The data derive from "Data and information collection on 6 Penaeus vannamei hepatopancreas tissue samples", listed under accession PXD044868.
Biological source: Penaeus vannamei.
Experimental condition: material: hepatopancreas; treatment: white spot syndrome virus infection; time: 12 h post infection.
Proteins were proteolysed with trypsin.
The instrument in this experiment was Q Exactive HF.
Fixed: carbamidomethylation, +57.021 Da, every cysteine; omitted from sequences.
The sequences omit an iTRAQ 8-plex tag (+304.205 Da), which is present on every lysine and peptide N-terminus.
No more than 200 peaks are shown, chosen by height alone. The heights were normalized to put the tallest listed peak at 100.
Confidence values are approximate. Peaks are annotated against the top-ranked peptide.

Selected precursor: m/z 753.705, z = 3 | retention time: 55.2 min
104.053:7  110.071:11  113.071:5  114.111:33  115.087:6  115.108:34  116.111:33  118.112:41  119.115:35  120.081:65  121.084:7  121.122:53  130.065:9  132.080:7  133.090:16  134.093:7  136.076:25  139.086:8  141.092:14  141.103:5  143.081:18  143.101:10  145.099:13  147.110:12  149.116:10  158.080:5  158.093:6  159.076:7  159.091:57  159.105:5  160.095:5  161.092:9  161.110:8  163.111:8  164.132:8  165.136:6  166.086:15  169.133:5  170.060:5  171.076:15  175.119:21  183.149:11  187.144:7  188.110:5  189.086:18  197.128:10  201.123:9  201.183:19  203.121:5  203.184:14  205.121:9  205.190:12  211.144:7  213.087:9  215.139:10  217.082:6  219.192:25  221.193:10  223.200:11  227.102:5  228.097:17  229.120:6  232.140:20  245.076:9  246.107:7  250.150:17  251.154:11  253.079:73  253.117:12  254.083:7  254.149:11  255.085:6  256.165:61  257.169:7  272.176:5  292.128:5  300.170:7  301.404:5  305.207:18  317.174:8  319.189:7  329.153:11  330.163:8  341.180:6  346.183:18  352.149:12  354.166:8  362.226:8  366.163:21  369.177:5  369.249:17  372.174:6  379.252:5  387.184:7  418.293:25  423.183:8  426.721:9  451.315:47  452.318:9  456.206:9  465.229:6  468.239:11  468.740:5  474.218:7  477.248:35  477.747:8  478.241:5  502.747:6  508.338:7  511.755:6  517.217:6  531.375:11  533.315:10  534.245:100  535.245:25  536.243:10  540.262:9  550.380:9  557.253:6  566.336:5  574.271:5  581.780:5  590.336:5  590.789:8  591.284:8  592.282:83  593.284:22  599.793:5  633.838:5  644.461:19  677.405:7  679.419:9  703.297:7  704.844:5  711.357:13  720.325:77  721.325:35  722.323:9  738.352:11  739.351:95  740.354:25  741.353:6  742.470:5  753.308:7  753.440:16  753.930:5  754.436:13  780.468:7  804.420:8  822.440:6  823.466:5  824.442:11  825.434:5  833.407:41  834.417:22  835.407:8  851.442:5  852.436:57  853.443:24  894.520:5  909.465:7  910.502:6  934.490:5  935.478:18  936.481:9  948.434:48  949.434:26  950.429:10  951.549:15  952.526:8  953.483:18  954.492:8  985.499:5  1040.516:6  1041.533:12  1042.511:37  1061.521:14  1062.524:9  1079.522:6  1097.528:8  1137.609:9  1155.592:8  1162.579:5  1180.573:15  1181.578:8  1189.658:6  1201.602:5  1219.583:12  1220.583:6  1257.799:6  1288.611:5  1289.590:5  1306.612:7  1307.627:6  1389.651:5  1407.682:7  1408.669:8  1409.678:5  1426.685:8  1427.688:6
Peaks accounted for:
M immonium 104.053
reporter 114.111
reporter 115.108
reporter 116.111
reporter 118.112
reporter 119.115
reporter 121.122
y1-NH3+ 158.093
internal-GT 159.076
W immonium 159.091
W immonium iso1 160.095
internal-TS-CO 161.092
internal-TS-H2O 171.076
y1+ 175.119
internal-LT-CO 187.144
internal-TS 189.086
internal-LT-H2O 197.128
internal-LD-CO 201.123
internal-LT 215.139
internal-TSG-H2O 228.097
internal-LD 229.120
y2+ 232.140
internal-TSG 246.107
internal-LW-CO 272.176
internal-LW 300.170
y3-NH3+ 329.153
internal-TLD 330.163
y3+ 346.183
y6-NH3++ 352.149
internal-GTLD 387.184
y5-NH3+ 517.217
y5+ 534.245
y5+ iso1 535.245
y5+ iso2 536.243
b3-H2O+ 574.271
y10++ 581.780
b3+ 592.282
b3+ iso1 593.284
y6-NH3+ 703.297
a4+ 711.357
y6+ 720.325
y6+ iso1 721.325
y6+ iso2 722.323
b4+ 739.351
b4+ iso1 740.354
b4+ iso2 741.353
a5+ 824.442
y7+ 833.407
y7+ iso1 834.417
b5+ 852.436
b5+ iso1 853.443
b6-H2O+ 935.478
b6-H2O+ iso1 936.481
y8+ 948.434
y8+ iso1 949.434
b6+ 953.483
b6+ iso1 954.492
b7+ 1040.516
y9+ 1061.521
y9+ iso1 1062.524
b8-H2O+ 1079.522
b8+ 1097.528
y10+ 1162.579
b9-H2O+ 1180.573
b9-H2O+ iso1 1181.578
y11+ 1219.583
y11+ iso1 1220.583
y12-H2O+ 1288.611
y12-NH3+ 1289.590
y12+ 1306.612
y13-H2O+ 1389.651
y13+ 1407.682
b11-H2O+ 1408.669
b11-H2O+ iso1 1409.678
b11+ 1426.685
b11+ iso1 1427.688
First choice: GDDFLTSGTLDLWGMNGR
ID confidence: 99%
Modifications: only the fixed ones; Explained intensity: 52%; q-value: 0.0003; Neutral mass: 2258.093 Da; Order not fixed by the main ion series: G1-D3, G14-M15